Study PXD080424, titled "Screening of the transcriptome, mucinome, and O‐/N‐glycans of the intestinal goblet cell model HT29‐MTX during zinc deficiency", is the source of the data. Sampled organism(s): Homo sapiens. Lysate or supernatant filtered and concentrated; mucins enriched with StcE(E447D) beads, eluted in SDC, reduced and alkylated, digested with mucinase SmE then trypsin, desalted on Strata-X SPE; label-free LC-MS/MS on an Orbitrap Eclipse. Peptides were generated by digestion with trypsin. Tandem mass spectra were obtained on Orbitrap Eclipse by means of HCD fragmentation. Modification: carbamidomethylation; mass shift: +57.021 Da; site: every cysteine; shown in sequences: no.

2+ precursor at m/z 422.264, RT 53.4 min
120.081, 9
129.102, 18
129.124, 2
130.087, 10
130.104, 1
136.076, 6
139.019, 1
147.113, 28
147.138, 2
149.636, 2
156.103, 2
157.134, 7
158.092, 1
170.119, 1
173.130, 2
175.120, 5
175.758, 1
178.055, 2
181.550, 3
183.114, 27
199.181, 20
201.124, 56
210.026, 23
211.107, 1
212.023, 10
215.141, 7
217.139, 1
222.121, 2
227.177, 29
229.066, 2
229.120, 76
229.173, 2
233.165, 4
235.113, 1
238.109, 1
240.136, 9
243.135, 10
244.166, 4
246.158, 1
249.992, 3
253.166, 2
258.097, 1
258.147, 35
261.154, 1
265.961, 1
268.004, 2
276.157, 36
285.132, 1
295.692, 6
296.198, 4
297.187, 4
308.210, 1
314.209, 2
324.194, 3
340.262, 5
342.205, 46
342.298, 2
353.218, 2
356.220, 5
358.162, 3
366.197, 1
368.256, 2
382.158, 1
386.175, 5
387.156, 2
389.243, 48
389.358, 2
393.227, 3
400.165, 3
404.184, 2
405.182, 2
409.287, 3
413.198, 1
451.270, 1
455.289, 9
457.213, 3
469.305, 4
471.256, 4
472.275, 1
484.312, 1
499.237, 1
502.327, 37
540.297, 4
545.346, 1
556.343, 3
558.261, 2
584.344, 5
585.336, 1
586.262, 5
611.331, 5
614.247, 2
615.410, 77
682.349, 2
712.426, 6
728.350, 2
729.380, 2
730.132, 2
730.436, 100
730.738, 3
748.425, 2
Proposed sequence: LDLLLEK, 0.95
Mods: none
Chemical formula: C39H70N8O12
Monoisotopic mass: 842.5113 Da
Intensity explained: 73%
Bonds covered: 6 of 6
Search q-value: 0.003
Measured neutral mass: 842.513 Da
Peak annotations:
- y6, 730.436
- y5, 615.410
- b2, 229.120
- a2, 201.124
- y3, 389.243
- b3, 342.205
- y4, 502.327
- y2, 276.157
- y2-H2O, 258.147
- int(LL), 227.177
- y1, 147.113
- int(LL-CO), 199.181
- y1-H2O, 129.102
- int(LE), 243.135
- y1-NH3, 130.087
- b4, 455.289
- int(LE-CO), 215.141
- y6-H2O, 712.426
- int(LLE), 356.220
- int(LLL), 340.262
- int(LLLE), 469.305
- b3-H2O, 324.194
- a3, 314.209
- y4-H2O, 484.312
- y1-H2O M+1, 130.104
- y5^2, 308.210
- b2-H2O, 211.107